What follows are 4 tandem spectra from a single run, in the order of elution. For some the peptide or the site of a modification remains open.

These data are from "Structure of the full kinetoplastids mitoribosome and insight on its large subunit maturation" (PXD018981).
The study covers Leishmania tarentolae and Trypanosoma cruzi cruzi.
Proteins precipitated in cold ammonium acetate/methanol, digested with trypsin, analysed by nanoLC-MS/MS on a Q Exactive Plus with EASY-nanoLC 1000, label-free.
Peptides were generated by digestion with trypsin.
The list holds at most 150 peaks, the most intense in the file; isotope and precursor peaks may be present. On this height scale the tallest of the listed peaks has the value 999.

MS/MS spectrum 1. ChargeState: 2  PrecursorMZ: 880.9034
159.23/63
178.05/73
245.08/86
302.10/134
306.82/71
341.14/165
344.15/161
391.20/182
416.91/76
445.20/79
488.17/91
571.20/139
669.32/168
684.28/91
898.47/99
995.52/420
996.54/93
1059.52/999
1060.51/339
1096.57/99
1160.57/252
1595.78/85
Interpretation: LDDEGATPPSASGATPM[+15.9949]K
How sure: about even
Annotated peaks: 391.20 is y3, 1059.52 is y11, 1160.57 is y12, 344.15 is b3, 898.47 is y10-CH4SO, 995.52 is y11-CH4SO, 684.28 is b7-H2O, 245.08 is int DE, 302.10 is int DEG

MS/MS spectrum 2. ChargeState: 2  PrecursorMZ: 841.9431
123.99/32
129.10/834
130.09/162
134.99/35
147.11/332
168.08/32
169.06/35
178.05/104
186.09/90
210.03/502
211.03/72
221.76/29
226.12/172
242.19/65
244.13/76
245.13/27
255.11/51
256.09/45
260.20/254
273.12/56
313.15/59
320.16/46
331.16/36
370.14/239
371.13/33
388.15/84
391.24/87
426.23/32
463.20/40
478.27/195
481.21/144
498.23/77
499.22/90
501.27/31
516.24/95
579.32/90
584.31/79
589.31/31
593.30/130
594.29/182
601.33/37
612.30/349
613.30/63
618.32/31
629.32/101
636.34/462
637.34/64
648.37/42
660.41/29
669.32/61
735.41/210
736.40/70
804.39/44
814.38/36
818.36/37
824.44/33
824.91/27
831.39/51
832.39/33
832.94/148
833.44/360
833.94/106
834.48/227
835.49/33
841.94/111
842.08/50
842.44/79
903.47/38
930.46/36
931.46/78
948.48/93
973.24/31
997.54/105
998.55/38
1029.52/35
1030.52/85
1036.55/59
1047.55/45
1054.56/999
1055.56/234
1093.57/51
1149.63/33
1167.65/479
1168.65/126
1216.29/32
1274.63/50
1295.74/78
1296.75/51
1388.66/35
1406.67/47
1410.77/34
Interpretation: QGSDKIGYVVGTSMLK
How sure: almost certain
PTMs: none
Annotated peaks: 147.11 is y1, 260.20 is y2, 391.24 is y3, 478.27 is y4, 579.32 is y5, 636.34 is y6, 735.41 is y7, 834.48 is y8, 997.54 is y9, 1054.56 is y10, 1167.65 is y11, 1295.74 is y12, 648.37 is y12++, 1410.77 is y13, 186.09 is b2, 273.12 is b3, 388.15 is b4, 516.24 is b5, 629.32 is b6, 948.48 is b9, 1047.55 is b10, 129.10 is y1-H2O, 130.09 is y1-NH3, 242.19 is y2-H2O, 1036.55 is y10-H2O, 1149.63 is y11-H2O, 168.08 is b2-H2O, 169.06 is b2-NH3, 255.11 is b3-H2O, 256.09 is b3-NH3, 370.14 is b4-H2O, 498.23 is b5-H2O, 499.22 is b5-NH3, 612.30 is b6-NH3, 669.32 is b7-NH3, 831.39 is b8-H2O, 930.46 is b9-H2O, 931.46 is b9-NH3, 1030.52 is b10-NH3, 1274.63 is b13-H2O, 1406.67 is b14-NH3, 601.33 is a6, 832.94 is prec-H2O++, 833.44 is prec-NH3++, 841.94 is prec++, 244.13 is int DK, 245.13 is int ML, 313.15 is int SDK-H2O, 320.16 is int GYV, 331.16 is int SDK, 613.30 is b6-NH3 iso1, 637.34 is y6 iso1, 736.40 is y7 iso1, 832.39 is b8-H2O iso1, 833.94 is prec-NH3++ iso1, 835.49 is y8 iso1, 842.44 is prec++ iso1, 1055.56 is y10 iso1, 1168.65 is y11 iso1, 1296.75 is y12 iso1

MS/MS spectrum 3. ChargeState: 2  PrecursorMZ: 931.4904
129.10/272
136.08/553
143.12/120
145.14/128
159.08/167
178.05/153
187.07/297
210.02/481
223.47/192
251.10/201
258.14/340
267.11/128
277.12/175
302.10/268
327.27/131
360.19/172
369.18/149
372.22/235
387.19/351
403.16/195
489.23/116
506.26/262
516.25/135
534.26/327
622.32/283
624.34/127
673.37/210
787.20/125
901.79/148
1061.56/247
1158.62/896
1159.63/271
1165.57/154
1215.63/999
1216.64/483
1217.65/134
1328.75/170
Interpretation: SGIEFIGPPASAISLMGSK
How sure: highly likely
PTMs: none; Taxon: Leishmania tarentolae
Annotated peaks: 622.32 is y6, 1061.56 is y11, 1158.62 is y12, 1215.63 is y13, 1328.75 is y14, 258.14 is b3, 387.19 is b4, 534.26 is b5, 129.10 is y1-H2O, 369.18 is b4-H2O, 516.25 is b5-H2O, 506.26 is a5, 159.08 is int AS, 277.12 is int EF, 1159.63 is y12 iso1, 1216.64 is y13 iso1, 1217.65 is y13 iso2

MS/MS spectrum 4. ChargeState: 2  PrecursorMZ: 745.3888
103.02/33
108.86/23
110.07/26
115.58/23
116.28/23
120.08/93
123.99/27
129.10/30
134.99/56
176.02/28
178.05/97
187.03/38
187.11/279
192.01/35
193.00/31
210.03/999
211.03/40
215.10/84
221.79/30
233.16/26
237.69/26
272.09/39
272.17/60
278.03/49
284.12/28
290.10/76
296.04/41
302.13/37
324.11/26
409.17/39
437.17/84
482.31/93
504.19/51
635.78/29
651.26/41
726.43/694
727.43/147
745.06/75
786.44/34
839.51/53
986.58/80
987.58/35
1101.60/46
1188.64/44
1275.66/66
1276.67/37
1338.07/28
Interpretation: DVSSDFIPFPLPR
How sure: almost certain
PTMs: none; Taxon: Leishmania tarentolae
Annotated peaks: 272.17 is y2, 482.31 is y4, 726.43 is y6, 839.51 is y7, 986.58 is y8, 1101.60 is y9, 1188.64 is y10, 1275.66 is y11, 215.10 is b2, 302.13 is b3, 504.19 is b5, 651.26 is b6, 284.12 is b3-H2O, 187.11 is a2, 272.09 is int SSD-H2O, 290.10 is int SSD, 437.17 is int SSDF, 120.08 is immonium F, 727.43 is y6 iso1, 987.58 is y8 iso1